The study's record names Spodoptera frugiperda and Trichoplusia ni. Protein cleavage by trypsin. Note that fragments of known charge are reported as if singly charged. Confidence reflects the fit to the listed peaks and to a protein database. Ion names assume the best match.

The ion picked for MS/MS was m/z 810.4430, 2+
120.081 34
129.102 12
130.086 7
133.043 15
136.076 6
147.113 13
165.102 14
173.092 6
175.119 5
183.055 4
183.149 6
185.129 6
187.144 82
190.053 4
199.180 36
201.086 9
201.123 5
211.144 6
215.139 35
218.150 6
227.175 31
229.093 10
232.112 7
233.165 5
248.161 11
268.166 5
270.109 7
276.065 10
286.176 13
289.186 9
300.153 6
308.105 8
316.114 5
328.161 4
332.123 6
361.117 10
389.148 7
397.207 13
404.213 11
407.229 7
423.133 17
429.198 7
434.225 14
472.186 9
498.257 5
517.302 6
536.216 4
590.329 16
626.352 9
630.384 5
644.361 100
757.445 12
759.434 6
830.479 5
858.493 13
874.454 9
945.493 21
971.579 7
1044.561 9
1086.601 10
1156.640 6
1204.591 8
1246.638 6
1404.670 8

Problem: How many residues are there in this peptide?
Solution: It has 14 residues.

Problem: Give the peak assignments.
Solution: 147.11 = y1 +K; 248.16 = y2 +T; 434.23 = y4 +GE; 644.36 = y6 +PL; 757.45 = y7 +I; 858.49 = y8 +T; 971.58 = y9 +L; 1086.60 = y10 +D; 1246.64 = y11 +C(+57.02); 227.18 = b2 +IL; 129.10 = y1-H2O; 130.09 = y1-NH3; 626.35 = y6-H2O; 199.18 = a2; 268.17 = internal PLG; 300.15 = internal LGE; 389.15 = internal C(+57.02)DL; 397.21 = internal PLGE; 423.13 = internal FC(+57.02)D; 498.26 = internal PLGET; 536.22 = internal LFC(+57.02)D; 120.08 = imm. F; 133.04 = imm. C(cam)

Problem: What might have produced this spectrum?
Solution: ILFC(+57.02)DLTIPLGETK
Conf.: confident, 99%